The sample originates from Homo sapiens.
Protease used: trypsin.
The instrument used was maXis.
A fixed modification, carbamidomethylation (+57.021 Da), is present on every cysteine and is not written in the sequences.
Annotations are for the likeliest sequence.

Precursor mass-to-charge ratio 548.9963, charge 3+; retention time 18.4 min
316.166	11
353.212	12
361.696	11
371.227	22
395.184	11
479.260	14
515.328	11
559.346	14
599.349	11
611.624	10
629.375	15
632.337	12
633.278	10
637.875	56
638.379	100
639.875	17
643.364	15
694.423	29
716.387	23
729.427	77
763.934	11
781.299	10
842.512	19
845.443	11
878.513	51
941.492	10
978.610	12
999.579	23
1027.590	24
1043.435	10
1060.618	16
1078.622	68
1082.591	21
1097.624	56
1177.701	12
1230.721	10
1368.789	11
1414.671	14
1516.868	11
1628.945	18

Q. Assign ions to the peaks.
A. 559.35 (y5), 878.51 (y7), 1078.62 (y9), 1177.70 (y10), 637.88 (y11^2), 694.42 (y12^2), 1516.87 (y13), 371.23 (b3), 1060.62 (y9-18), 629.38 (y11-17^2), 353.21 (b3-18)

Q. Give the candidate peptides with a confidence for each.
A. KEIPVTVYRPTLTK, probability 99%

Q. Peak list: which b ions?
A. b3.